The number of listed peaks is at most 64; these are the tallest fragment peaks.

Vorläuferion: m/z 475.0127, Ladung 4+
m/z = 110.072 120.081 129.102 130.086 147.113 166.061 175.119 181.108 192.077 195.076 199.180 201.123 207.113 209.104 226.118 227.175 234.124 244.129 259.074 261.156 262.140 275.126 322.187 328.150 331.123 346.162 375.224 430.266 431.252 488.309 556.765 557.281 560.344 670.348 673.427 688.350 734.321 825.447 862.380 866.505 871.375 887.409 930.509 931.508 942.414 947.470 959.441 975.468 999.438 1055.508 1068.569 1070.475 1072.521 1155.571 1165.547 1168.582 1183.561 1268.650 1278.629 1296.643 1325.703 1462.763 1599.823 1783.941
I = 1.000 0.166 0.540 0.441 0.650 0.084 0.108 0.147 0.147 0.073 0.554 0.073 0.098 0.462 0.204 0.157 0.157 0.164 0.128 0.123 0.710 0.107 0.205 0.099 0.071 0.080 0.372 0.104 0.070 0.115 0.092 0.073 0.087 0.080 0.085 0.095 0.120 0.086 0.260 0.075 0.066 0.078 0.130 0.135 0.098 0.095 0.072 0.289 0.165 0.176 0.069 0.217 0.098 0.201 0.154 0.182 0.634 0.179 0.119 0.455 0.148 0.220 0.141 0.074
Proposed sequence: ILAHHGLSHSDQLIIDK
P(correct): 99%
Chemical formula: C84H137N25O25
Matched intensity: 60%
Bonds covered: 13 of 16
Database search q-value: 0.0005
Observed mass: 1896.022 Da
Order not shown by the fragments: G6-S8, S10-D11
Annotation: 110.072 imm(H), 129.102 y1-H2O, 130.086 y1-NH3, 147.113 y1, 181.108 internal AH-CO, 199.180 a2, 201.123 internal LS, 209.104 internal AH, 227.175 b2, 244.129 y2-H2O, 262.140 y2, 275.126 internal HH, 322.187 internal LAH, 331.123 internal SDQ, 346.162 internal AHH, 375.224 y3, 488.309 y4, 931.508 y8, 1068.569 y9, 1168.582 b11, 1268.650 a12, 1278.629 b12-H2O, 1296.643 b12, 1325.703 y12, 1462.763 y13, 1599.823 y14, 1783.941 y16

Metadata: Organisms in this study: Spodoptera frugiperda and Trichoplusia ni. Proteolysis: trypsin. Fragment m/z values are singly charged equivalents where a charge could be assigned, and as recorded otherwise.